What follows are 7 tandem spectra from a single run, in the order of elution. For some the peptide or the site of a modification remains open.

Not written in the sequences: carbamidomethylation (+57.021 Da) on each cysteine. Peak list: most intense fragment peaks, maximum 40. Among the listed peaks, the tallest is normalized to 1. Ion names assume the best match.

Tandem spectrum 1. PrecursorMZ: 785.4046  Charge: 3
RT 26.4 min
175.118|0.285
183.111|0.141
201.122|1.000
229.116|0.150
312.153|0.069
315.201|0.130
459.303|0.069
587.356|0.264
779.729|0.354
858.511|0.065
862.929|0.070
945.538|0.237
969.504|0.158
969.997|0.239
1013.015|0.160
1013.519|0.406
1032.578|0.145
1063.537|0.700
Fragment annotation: y1 175.12, y4 459.30, y5 587.36, y8 858.51, y9 945.54, y10 1032.58, y17^2 969.50, y18^2 1013.02, y19^2 1063.54, b2 229.12, b3-H2O 312.15, a2 201.12, p-NH3^3 779.73, y17^2 iso1 970.00
Interpretation: EVTSTIQ(+0.98)RDQYSSGTIQGVKR
Estimated confidence: about even
Could also be: EVTSTIQRDQ(+0.98)YSSGTIQGVKR, about even
The doubt is over which residue is modified.

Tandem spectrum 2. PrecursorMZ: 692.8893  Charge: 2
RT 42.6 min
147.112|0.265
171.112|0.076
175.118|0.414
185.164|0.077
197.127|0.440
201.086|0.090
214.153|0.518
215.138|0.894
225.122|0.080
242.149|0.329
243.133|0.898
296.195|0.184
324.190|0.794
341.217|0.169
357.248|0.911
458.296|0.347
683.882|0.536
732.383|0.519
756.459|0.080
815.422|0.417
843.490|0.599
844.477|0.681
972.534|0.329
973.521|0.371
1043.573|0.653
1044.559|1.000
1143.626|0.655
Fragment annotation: y1 147.11, y3 357.25, y4 458.30, y8 844.48, y9 973.52, y10 1044.56, y11 1143.63, b2 242.15, b3 341.22, b2-NH3 225.12, b3-NH3 324.19, a2 214.15, p-H2O^2 683.88, internal-VA 171.11, internal-AE 201.09, internal-IQ(+0.98)-CO 215.14, internal-IQ(+0.98) 243.13
Interpretation: QLVAESGIQ(+0.98)TPIK
Estimated confidence: about even
Could also be: Q(+0.98)LVAESGIQTPIK, less likely; QLVAESGIQTPIK selected as M+1, less likely

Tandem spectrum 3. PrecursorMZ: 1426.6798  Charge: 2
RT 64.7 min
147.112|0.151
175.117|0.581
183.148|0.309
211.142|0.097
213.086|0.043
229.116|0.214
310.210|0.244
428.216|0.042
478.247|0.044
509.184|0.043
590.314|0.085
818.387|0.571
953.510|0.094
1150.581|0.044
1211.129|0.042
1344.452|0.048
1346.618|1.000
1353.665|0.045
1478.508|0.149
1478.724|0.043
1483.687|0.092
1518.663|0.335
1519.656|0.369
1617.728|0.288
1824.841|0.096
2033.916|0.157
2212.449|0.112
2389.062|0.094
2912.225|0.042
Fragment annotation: y1 147.11, y4 478.25, b4 509.18, b7 818.39
Interpretation: YTEDPIVSTDIVGDPHTSIFDATETK selected as M+1
Estimated confidence: about even
Could also be: -

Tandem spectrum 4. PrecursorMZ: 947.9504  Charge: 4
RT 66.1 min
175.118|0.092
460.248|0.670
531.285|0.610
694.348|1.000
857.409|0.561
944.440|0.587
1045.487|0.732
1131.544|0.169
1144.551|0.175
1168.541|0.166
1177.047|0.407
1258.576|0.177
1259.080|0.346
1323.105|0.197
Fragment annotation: y1 175.12, y4 460.25, y5 531.29, y6 694.35, y7 857.41, y8 944.44, y9 1045.49, y10 1144.55, b10 1131.54, b22^2 1177.05, b23^2 1258.58, b23^2 iso1 1259.08
Interpretation: EAGFTHVEFLPVAEHPFGGSWGYQVTSYYAPTSR selected as M+1
Estimated confidence: more likely than not
Could also be: EAGFTHVEFLPVAEHPFGGSWGYQ(+0.98)VTSYYAPTSR, less likely
The extra dalton could be deamidation or an isotope peak.

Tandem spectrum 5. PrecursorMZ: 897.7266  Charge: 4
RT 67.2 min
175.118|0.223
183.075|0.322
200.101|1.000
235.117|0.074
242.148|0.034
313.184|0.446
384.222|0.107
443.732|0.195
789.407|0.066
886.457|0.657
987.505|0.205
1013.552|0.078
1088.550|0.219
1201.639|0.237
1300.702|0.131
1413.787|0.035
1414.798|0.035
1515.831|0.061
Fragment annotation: y1 175.12, y7 789.41, y8 886.46, y8^2 443.73, y9 987.51, y10 1088.55, y11 1201.64, y12 1300.70, y13 1413.79, b2 200.10, b3 313.18, b4 384.22, b2-NH3 183.08, internal-PH 235.12, internal-QL 242.15, y13 iso1 1414.80
Interpretation: AQLAVAAPHLWSAEDPYLHTLVLTTPGEVITDR selected as M+3
Estimated confidence: highly likely
Could also be: -

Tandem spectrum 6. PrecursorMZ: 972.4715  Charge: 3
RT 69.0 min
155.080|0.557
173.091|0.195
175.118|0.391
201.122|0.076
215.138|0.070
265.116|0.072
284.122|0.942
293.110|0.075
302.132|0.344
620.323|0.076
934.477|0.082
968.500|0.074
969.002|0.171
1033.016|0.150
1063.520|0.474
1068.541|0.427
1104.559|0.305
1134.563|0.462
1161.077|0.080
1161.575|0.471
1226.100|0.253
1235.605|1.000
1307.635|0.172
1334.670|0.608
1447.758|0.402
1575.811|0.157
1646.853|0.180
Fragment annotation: y5 620.32, y8 934.48, y9 1063.52, y10 1134.56, y11 1235.61, y12 1334.67, y13 1447.76, y14 1575.81, y15 1646.85, y18^2 968.50, y19^2 1033.02, y20^2 1068.54, y22^2 1161.58, y23^2 1226.10, y24^2 1307.64, b2 173.09, b3 302.13, b2-H2O 155.08, b3-H2O 284.12, internal-VT 201.12, internal-EY-CO 265.12, internal-EY 293.11
Interpretation: ATEYEN(+0.98)AAEAFAAQLVTAEQSVEDTKK
Estimated confidence: about even
Could also be: ATEYENAAEAFAAQLVTAEQSVEDTKK selected as M+1, less likely
The extra dalton could be deamidation or an isotope peak.

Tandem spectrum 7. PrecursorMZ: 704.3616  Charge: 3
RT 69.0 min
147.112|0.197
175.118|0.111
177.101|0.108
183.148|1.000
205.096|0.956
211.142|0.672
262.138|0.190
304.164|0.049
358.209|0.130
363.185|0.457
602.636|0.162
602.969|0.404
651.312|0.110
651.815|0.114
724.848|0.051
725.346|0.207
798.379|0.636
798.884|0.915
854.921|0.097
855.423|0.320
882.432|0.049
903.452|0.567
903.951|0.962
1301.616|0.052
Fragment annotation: y1 147.11, y2 262.14, y3 363.19, y8 882.43, y13 1301.62, y13^2 651.31, y14^2 724.85, y15^2 798.38, y16^2 854.92, y17^2 903.45, y17^3 602.64, b2 205.10, b3 304.16, a2 177.10, internal-PL-CO 183.15, internal-PL 211.14, internal-PLF 358.21, y17^3 iso1 602.97, y13^2 iso1 651.82, y14^2 iso1 725.35, y15^2 iso1 798.88, y16^2 iso1 855.42, y17^2 iso1 903.95
Interpretation: FGVPLFFGGPHAAFMAVTDK selected as M+2
Estimated confidence: almost certain
Could also be: -

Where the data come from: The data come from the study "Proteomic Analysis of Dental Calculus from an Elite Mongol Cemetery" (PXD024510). The sample: organism: Homo sapiens; material: dental calculus (archaeological); extract: SP3 protein extraction, trypsin digest. Peptides were generated by digestion with trypsin. Which instrument? Q Exactive.